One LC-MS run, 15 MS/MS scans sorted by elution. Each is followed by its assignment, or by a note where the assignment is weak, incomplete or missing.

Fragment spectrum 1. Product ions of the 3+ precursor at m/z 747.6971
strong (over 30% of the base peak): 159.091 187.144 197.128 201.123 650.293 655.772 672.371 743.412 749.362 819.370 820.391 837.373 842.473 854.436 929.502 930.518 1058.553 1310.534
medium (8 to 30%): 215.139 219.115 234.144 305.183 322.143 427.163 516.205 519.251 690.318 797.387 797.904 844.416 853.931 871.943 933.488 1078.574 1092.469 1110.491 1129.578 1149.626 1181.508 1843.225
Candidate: EVGAHVDEWSAESVASFYKK at M+2
Estimated probability: 90%
Modified residues: none | Bond coverage: 7 of 19 | Protein: phosphoenolpyruvate--glycerone phosphotransferase (dhaL, E6MG44) | Residues whose order the peaks leave open: E1-E8, W9-S10, S16-K20
Peak assignments: imm(W) (159.091), a2 (201.123), y5 (672.371), b7-H2O (690.318), y6 (743.412), b8-H2O (819.370), b8 (837.373), y7 (842.473), y8 (929.502), y9 (1058.553), b10-H2O (1092.469), b10 (1110.491), y10 (1129.578), b11 (1181.508)

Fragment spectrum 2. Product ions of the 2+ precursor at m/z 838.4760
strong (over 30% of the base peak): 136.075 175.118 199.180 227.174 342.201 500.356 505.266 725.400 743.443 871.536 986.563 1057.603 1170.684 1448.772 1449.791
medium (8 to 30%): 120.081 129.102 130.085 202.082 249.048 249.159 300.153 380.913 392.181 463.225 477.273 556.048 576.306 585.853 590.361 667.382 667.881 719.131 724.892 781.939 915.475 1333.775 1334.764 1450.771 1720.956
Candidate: IIDYLADKQDLIVR at M+1
Estimated probability: 99%
Modified residues: none | Bond coverage: 9 of 13 | Protein: Adenylosuccinate synthetase (purA, E6MJV0) | Residues whose order the peaks leave open: Q9-D10, L11-V13
Peak assignments: imm(Y) (136.075), y1 (175.118), a2 (199.180), b2 (227.174), internal-LAD (300.153), b3 (342.201), internal-IDY (392.181), a4 (477.273), y4 (500.356), b4 (505.266), y10^2 (585.853), y11^2 (667.382), y11^2 M+1 (667.881), y12^2 (724.892), y12^2 M+1 (725.400), y6 (743.443), y7 (871.536), b8-NH3 (915.475), y8 (986.563), y9 (1057.603), y10 (1170.684), y12 (1448.772)

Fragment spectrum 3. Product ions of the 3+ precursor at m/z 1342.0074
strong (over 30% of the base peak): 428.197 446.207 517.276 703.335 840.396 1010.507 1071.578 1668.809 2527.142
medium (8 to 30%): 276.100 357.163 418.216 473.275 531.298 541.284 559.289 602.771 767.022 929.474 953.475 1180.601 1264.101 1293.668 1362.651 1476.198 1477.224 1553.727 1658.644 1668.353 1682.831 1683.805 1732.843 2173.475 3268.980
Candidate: SMGVALKPSTVPAAGKPGFELGEDEMELGIGIHGEPGTSR at M+2
Estimated probability: 90%
Modified residues: none | Bond coverage: 13 of 39 | Protein: phosphoenolpyruvate--glycerone phosphotransferase (dhaK, E6MJW8) | Residues whose order the peaks leave open: S1-G3, V4-A5, K7-V11, P12-K16, P17-D24, E25-E27, G29-I30, G34-E35, P36-R40
Peak assignments: b3 (276.100), b4-H2O (357.163), b5-H2O (428.197), b5 (446.207), y5 (517.276), a6 (531.298), b6-H2O (541.284), b6 (559.289), y7 (703.335), y8 (840.396), y9 (953.475), y10 (1010.507), b11 (1071.578), y12 (1180.601), y24^2 (1264.101), y13 (1293.668), y29^2 (1476.198), y16 (1682.831), y24 (2527.142)

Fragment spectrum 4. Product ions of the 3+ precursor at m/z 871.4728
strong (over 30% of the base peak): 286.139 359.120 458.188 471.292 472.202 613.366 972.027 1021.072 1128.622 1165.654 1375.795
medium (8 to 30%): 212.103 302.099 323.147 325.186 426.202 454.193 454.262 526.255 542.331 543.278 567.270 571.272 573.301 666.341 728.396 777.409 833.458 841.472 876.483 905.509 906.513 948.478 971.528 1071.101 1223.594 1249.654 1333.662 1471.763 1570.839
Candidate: IGDADVVMIANHPLPGAVIDAAPNLK at M+1
Estimated probability: 98%
Modified residues: none | Bond coverage: 13 of 25 | Protein: 4-phosphoerythronate dehydrogenase (pdxB, E6MDT0) | Residues whose order the peaks leave open: G2-D3, A4-D5, M8-H12, P15-V18, P23-K26
Peak assignments: internal-PN (212.103), b3 (286.139), internal-DAD (302.099), internal-ANH (323.147), internal-PNL (325.186), internal-GDAD (359.120), b5-H2O (454.193), y4-NH3 (454.262), y4 (471.292), b5 (472.202), y5 (542.331), a6 (543.278), b6 (571.272), y6 (613.366), y7 (728.396), y8 (841.472), y19^2 (971.528), y19^2 M+1 (972.027), y20^2 (1021.072), y12 (1165.654), y25^2 (1249.654), b13 (1333.662), y14 (1375.795)

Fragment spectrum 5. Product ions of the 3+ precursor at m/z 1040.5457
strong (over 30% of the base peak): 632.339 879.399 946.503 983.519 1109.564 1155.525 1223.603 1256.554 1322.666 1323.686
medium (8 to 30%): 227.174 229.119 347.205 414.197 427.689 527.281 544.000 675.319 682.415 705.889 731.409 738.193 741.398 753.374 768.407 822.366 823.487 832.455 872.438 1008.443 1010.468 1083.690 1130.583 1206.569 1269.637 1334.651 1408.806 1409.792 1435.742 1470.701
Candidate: LIDNALTAIKN[Deamidated]GANC[Carbamidomethyl]LLVNYNTVGLDATR at M+1
Estimated probability: 70%
Alternatives: LIDNALTAIKNGAN[Deamidated]C[Carbamidomethyl]LLVNYNTVGLDATR at M+1 (confidence 15%)
Protein: Ribulose bisphosphate carboxylase large chain, catalytic domain protein (HMP0721_2207, E6MJM2)
Peak assignments, assuming the first: b2 (227.174), internal-ID (229.119), y3 (347.205), internal-IDNA (414.197), b5 (527.281), y6 (632.339), b14^2 (705.889), y7 (731.409), y8 (832.455), y9 (946.503), y10 (1109.564), y11-NH3 (1206.569), y11 (1223.603), y12 (1322.666), y25-NH3^2 (1323.686), y13 (1435.742)

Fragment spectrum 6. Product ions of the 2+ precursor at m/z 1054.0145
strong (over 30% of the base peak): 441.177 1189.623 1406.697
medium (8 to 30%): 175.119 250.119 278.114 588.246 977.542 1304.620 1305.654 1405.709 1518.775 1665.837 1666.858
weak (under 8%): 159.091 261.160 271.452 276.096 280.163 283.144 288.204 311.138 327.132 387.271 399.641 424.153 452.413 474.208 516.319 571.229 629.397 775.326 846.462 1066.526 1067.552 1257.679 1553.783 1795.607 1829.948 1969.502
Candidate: NYYFLTDPDGYQIEVIR at M+1
Estimated probability: 99%
Modified residues: none | Bond coverage: 11 of 16 | Protein: Aldoketomutase (HMP0721_0605, E6MF22) | Residues whose order the peaks leave open: N1-Y2, T6-D7, P8-D9, G10-Q12
Peak assignments: y1 (175.119), a2 (250.119), internal-FL (261.160), b2 (278.114), internal-YF-CO (283.144), y2 (288.204), internal-YF (311.138), internal-YY (327.132), y3 (387.271), b3-NH3 (424.153), b3 (441.177), y4 (516.319), b4 (588.246), y5 (629.397), y8 (977.542), y10 (1189.623), y12 (1405.709), y13 (1518.775), y14 (1665.837)

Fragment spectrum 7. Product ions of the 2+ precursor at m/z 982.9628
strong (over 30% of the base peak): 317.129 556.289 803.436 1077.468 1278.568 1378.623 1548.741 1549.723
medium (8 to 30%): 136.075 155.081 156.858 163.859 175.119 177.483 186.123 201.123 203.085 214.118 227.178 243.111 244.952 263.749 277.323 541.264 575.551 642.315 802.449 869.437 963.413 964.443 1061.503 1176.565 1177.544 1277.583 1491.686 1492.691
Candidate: AMNVGLTTVNYEDFFSR at M+1
Estimated probability: 99%
Modified residues: none | Bond coverage: 9 of 16 | Protein: NAD/NADP octopine/nopaline dehydrogenase, alpha-helical domain protein (HMP0721_1931, E6MIU6) | Residues whose order the peaks leave open: A1-M2, G5-L6, T8-V9, Y11-D13, F14-S16
Peak assignments: imm(Y) (136.075), y1 (175.119), b2 (203.085), b3 (317.129), y4 (556.289), y7 (963.413), y8 (1077.468), y10 (1277.583), y11 (1378.623), y13 (1548.741)

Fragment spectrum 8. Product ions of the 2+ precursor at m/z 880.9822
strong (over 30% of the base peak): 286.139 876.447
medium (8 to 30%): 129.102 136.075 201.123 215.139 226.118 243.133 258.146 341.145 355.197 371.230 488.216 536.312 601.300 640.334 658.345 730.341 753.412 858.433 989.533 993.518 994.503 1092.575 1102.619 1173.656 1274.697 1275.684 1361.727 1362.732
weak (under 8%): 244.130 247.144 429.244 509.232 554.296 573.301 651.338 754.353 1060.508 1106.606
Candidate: IGDLSTALLPQDFLEK at M+1
Estimated probability: 99%
Modified residues: none | Bond coverage: 9 of 15 | Protein: GTP cyclohydrolase 1 type 2 homolog (HMP0721_0624, E6MF41) | Residues whose order the peaks leave open: I1-D3, P10-Q11, F13-K16
Peak assignments: y1-H2O (129.102), internal-LS (201.123), internal-LE-CO (215.139), internal-PQ (226.118), internal-LE (243.133), a3 (258.146), b3 (286.139), internal-PQD (341.145), y3-H2O (371.230), internal-PQDF (488.216), y4 (536.312), internal-PQDFL (601.300), b7-H2O (640.334), y5 (651.338), b7 (658.345), internal-PQDFLE (730.341), b8-H2O (753.412), y7-H2O (858.433), y7 (876.447), y8 (989.533), y9 (1102.619), y10 (1173.656), y11 (1274.697), y12 (1361.727), y12 M+1 (1362.732)

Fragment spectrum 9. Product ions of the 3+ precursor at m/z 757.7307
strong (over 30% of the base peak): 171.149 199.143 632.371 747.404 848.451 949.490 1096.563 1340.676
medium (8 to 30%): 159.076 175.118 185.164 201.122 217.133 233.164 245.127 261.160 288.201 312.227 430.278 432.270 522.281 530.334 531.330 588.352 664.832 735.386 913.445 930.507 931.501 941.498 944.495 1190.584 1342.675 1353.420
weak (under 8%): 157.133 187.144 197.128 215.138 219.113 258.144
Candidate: VVIFAAGTGNPFFTTDTTAALR at M+1
Estimated probability: 85%
Alternatives: VVIFAAGTGN[Deamidated]PFFTTDTTAALR (confidence 10%)
Modified residues: none | Bond coverage: 13 of 21 | Protein: Uridylate kinase (pyrH, E6MF55) | Residues whose order the peaks leave open: F4-A5, A6-N10, P11-F12
Peak assignments, assuming the first: internal-GT (159.076), a2 (171.149), y1 (175.118), b2 (199.143), internal-PF-CO (217.133), internal-FA (219.113), internal-IF-CO (233.164), internal-PF (245.127), internal-IF (261.160), y2 (288.201), b3 (312.227), y4 (430.278), b5 (530.334), y5 (531.330), y6 (632.371), y7 (747.404), y8 (848.451), b10 (930.507), y9-H2O (931.501), y9 (949.490), y10 (1096.563), y12 (1340.676)

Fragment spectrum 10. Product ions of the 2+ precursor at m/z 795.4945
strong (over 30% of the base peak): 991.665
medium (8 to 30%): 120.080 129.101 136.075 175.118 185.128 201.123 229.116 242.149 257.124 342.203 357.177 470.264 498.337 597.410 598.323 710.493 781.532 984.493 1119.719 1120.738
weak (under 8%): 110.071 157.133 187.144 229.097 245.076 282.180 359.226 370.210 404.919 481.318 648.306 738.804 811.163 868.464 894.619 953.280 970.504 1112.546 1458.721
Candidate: IDLQQPLAIVPILR at M+1
Estimated probability: 99%
Modified residues: none | Bond coverage: 10 of 13 | Protein: Uracil phosphoribosyltransferase (upp, E6MGQ7) | Residues whose order the peaks leave open: I1-D2, P11-L13
Peak assignments: internal-LA-CO (157.133), y1 (175.118), internal-LA (185.128), a2 (201.123), b2 (229.116), internal-LQ (242.149), internal-QQ (257.124), internal-PLA (282.180), b3 (342.203), internal-DLQ (357.177), internal-LQQ (370.210), b4 (470.264), y4-NH3 (481.318), y4 (498.337), y5 (597.410), b5 (598.323), y6 (710.493), y7 (781.532), y8 (894.619), y9 (991.665), y10 (1119.719)

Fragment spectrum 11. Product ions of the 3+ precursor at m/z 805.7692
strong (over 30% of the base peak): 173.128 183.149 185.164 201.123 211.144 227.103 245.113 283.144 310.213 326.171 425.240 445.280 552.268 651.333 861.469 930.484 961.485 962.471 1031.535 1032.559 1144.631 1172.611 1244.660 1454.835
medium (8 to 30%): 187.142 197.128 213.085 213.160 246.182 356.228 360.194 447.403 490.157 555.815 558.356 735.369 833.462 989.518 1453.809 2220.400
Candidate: YFPEPDLVPIVITDEQIAQVK at M+1
Estimated probability: 90%
Modified residues: none | Bond coverage: 7 of 20 | Protein: Aspartyl/glutamyl-tRNA(Asn/Gln) amidotransferase subunit B (gatB, E6MEU3) | Residues whose order the peaks leave open: Y1-V8, P9-V11, D14-Q16, A18-Q19, V20-K21
Peak assignments: y2 (246.182), a2 (283.144), internal-LVP (310.213), internal-PDL (326.171), y3-H2O (356.228), internal-PDLV (425.240), y4 (445.280), internal-PEPDL (552.268), y5 (558.356), internal-PEPDLV (651.333), y8 (930.484), b8 (961.485), y9 (1031.535), y10 (1144.631), y13 (1453.809)

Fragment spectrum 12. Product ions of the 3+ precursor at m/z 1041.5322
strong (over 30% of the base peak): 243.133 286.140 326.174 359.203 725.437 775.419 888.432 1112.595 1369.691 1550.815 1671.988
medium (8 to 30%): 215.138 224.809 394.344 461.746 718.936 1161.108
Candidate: ILPQEDM[Oxidation]PFLPDGTPLDIC[Carbamidomethyl]LNPLGVPSR at M+2
Estimated probability: 45%
Peak assignments: internal-LPD (326.174), y3 (359.203), y7 (725.437), y10 (1112.595), y14 (1550.815)

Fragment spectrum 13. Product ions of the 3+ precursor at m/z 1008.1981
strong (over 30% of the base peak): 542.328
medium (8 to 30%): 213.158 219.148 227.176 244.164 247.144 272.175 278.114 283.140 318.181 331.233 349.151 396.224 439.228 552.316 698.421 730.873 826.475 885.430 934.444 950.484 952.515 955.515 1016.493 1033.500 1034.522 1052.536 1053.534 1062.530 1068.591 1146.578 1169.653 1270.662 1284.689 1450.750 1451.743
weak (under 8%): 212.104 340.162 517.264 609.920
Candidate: FVAYNPGNAVLLVDTYNTLEQGVPNAIK at M+2
Estimated probability: 80%
Alternatives: FVAYNPGNAVLLVDTYN[Deamidated]TLEQGVPNAIK at M+1 (confidence 10%)
Protein: Nicotinate phosphoribosyltransferase (pncB, E6MHQ2)
Peak assignments, assuming the first: internal-NP (212.104), internal-VL (213.158), a2 (219.148), internal-LL (227.176), b2 (247.144), internal-YN (278.114), internal-PNA (283.140), b3 (318.181), y3 (331.233), internal-PGNA (340.162), internal-AYN (349.151), internal-PNAI (396.224), internal-PGNAV (439.228), y5 (542.328), internal-PGNAVL (552.316), y7 (698.421), y8 (826.475), b9 (934.444), y9 (955.515), b10-NH3 (1016.493), b10 (1033.500), y10 (1068.591), b11 (1146.578), y11 (1169.653), y24^2 (1270.662)

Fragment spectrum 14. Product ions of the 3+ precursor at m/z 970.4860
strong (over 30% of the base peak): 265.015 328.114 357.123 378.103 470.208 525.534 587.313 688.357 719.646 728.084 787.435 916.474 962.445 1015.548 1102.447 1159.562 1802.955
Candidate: IFSLEEALEFIEDDELVEVTPDSIR at M+1
Estimated probability: 60%
Peak assignments: y5 (587.313), y6 (688.357), y7 (787.435), y8 (916.474), y9 (1015.548)

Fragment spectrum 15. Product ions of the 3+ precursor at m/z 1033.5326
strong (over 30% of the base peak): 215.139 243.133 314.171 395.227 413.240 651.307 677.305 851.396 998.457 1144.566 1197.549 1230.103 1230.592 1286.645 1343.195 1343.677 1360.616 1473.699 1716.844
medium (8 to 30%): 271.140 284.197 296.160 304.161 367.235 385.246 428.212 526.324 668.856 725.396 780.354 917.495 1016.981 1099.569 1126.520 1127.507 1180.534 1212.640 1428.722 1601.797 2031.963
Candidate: ELAVILGDAALSDIDKIYAQFAEAFEER at M+1
Estimated probability: 99%
Modified residues: none | Bond coverage: 16 of 27 | Protein: V-type ATP synthase beta chain (atpB, E6MFQ1) | Residues whose order the peaks leave open: E1-L2, G7-L11, S12-D15, A24-E26, E27-R28
Peak assignments: a2 (215.139), b2 (243.133), internal-LAV (284.197), b3-H2O (296.160), y2 (304.161), b3 (314.171), a4 (385.246), b4-H2O (395.227), b4 (413.240), b5 (526.324), y5 (651.307), y6 (780.354), y7 (851.396), y8 (998.457), y9 (1126.520), y10-NH3 (1180.534), y10 (1197.549), y22^2 (1230.103), y23^2 (1286.645), y11 (1360.616), y12 (1473.699), y13 (1601.797), y17 (2031.963)

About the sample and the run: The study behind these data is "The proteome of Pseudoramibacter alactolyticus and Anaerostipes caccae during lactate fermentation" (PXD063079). The study covers Anaerostipes caccae and Pseudoramibacter alactolyticus. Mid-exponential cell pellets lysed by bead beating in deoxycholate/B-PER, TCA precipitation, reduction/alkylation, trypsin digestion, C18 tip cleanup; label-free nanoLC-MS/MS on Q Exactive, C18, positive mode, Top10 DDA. Conditions of this sample: material: cells; time: mid-exponential phase. Peptides were produced with trypsin as the protease. MS/MS on Q Exactive, fragmentation by HCD.